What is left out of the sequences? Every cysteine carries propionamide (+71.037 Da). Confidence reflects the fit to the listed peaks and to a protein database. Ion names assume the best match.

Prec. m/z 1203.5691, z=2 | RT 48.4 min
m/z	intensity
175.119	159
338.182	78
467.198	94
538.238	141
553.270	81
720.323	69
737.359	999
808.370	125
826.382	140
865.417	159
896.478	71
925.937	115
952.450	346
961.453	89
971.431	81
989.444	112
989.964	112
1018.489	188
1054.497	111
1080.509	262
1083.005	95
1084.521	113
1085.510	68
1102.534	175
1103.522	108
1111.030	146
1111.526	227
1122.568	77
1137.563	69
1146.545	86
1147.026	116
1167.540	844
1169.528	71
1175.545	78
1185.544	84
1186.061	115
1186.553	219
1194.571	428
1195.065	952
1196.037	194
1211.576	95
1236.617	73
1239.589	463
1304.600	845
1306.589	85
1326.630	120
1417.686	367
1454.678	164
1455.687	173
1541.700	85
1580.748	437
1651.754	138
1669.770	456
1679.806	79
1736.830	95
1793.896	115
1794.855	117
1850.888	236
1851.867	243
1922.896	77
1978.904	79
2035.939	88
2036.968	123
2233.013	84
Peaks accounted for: y1 +R at 175.12 | y2 +Y at 338.18 | y4 +SQ at 553.27 | y6 +PS at 737.36 | y7 +Q at 865.42 | y8 +S at 952.45 | y9 +Q at 1080.51 | y10 +S at 1167.54 | y11 +H at 1304.60 | y12 +L at 1417.69 | y13 +Y at 1580.75 | y14 +V at 1679.81 | y15 +G at 1736.83 | y17 +GG at 1850.89 | y17++ at 925.94 | y18++ +A at 961.45 | y19 +G at 1978.90 | y19++ at 989.96 | y20 +G at 2035.94 | y20++ at 1018.49 | y23++ +GGA at 1111.03 | y24++ +A at 1146.55 | b13 at 826.38 | b14 +Y at 989.44 | b15 +L at 1102.53 | b16 +H at 1239.59 | b17 +S at 1326.63 | b18 +Q at 1454.68 | b19 +S at 1541.70 | b20 +Q at 1669.77 | y6-NH3 at 720.32 | b8-H2O at 467.20 | b9-H2O at 538.24 | b13-H2O at 808.37 | b14-H2O at 971.43 | b15-H2O at 1084.52 | b20-H2O at 1651.75 | b23-H2O at 1922.90 | precursor-H2O++ at 1194.57 | precursor-NH3++ at 1195.07 | y23++ M+1 at 1111.53 | b18 M+1 at 1455.69
Potential peptides:
1) GGAGGAGGAGGGVYLHSQSQPSSQYR, 99%
PTMs: none | Formula: C100H152N34O36 | Precursor error: +5.3 ppm | Explained intensity: 81% | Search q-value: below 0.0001 | From protein: FERM domain-containing protein 4A (FRMD4A, Q9P2Q2) | Residues: 808-833 | Taxon: Homo sapiens | Measured neutral mass: 2405.124 Da

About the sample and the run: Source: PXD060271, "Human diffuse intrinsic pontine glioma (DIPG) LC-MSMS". Organism: Homo sapiens. The digestion used trypsin. Setup: Q Exactive HF, HCD.